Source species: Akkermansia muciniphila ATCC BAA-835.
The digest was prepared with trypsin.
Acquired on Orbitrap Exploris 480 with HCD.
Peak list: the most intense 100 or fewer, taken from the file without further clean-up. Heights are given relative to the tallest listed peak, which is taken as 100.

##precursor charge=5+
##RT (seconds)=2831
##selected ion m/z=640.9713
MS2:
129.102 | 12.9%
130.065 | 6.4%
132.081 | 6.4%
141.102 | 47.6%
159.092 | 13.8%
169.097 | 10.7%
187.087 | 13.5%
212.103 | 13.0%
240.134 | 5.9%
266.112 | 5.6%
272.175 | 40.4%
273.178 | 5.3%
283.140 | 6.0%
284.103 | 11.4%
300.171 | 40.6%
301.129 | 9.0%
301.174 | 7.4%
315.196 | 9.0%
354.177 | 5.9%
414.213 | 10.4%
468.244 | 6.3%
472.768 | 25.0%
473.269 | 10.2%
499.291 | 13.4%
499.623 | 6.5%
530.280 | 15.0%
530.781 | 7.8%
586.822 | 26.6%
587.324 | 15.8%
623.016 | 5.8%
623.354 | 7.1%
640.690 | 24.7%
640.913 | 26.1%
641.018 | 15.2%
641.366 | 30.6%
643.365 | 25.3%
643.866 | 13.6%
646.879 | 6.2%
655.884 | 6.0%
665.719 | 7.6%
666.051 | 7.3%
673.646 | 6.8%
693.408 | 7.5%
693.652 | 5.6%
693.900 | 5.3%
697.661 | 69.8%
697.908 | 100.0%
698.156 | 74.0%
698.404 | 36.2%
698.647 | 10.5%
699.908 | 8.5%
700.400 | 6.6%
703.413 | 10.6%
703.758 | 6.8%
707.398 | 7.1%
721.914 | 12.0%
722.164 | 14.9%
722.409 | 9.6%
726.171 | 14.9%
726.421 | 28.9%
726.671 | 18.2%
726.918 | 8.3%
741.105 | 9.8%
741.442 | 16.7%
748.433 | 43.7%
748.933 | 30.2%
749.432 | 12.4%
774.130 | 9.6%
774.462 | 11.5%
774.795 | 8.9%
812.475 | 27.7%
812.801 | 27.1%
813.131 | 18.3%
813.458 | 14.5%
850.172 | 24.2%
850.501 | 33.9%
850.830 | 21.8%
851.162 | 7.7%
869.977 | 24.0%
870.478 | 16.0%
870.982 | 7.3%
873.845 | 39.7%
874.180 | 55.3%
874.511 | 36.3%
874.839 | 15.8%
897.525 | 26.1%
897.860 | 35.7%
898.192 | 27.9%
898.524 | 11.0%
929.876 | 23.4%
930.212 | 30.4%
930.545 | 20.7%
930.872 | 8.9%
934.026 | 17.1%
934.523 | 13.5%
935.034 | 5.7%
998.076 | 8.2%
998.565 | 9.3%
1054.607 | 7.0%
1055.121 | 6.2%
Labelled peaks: internal PA-CO (141.10) | imm. W (159.09) | internal PA (169.10) | internal NP (212.10) | internal PAA (240.13) | a2 (272.18) | a2 iso1 (273.18) | internal NPA (283.14) | b2 (300.17) | internal WN (301.13) | b2 iso1 (301.17) | y6 2+ (315.20) | internal NPAA (354.18) | b3 (414.21) | internal PAALD (468.24) | y9 2+ (472.77) | y9 2+ iso1 (473.27) | y14 3+ (499.29) | y14 3+ iso1 (499.62) | y10 2+ (530.28) | y10 2+ iso1 (530.78) | y11 2+ (586.82) | y11 2+ iso1 (587.32) | y17 3+ (623.02) | y17 3+ iso1 (623.35) | y12 2+ (643.37) | y12 2+ iso1 (643.87) | y18 3+ (665.72) | y18 3+ iso1 (666.05) | y13 2+ (699.91) | y19 3+ (703.41) | y20 3+ (741.11) | y20 3+ iso1 (741.44) | y14 2+ (748.43) | y14 2+ iso1 (748.93) | y14 2+ iso2 (749.43) | y21 3+ (774.13) | y21 3+ iso1 (774.46) | y21 3+ iso2 (774.80) | y22 3+ (812.48) | y23 3+ (850.17) | y23 3+ iso1 (850.50) | y23 3+ iso2 (850.83) | y23 3+ iso3 (851.16) | y16 2+ (869.98) | y16 2+ iso1 (870.48) | y16 2+ iso2 (870.98) | y24 3+ (873.85) | y24 3+ iso1 (874.18) | y24 3+ iso2 (874.51) | y24 3+ iso3 (874.84) | y25 3+ (897.53) | y25 3+ iso1 (897.86) | y25 3+ iso2 (898.19) | y25 3+ iso3 (898.52) | y26 3+ (929.88) | y26 3+ iso1 (930.21) | y26 3+ iso2 (930.55) | y26 3+ iso3 (930.87) | y17 2+ (934.03) | y17 2+ iso1 (934.52) | y18 2+ (998.08) | y19 2+ (1054.61)
Candidate peptides:
1. LWNPAALDVLLKKNEPLLLDVTDRAGVAR [almost certain, 99%]
Modified residues: none
Elemental formula: C145H242N40O41
Monoisotopic mass: 3199.8081 Da
Error: +3.7 ppm
Intensity explained: 62%
Backbone bonds with an ion: 19 of 28
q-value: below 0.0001
Source protein: Zinc metalloprotease (Amuc_1558, B2ULJ2)
Position in protein: 264-292
Protein's organism: Akkermansia muciniphila
Neutral mass: 3199.820 Da
Residues whose order the peaks leave open: L1-W2, N14-E15, V21-D23, R24-R29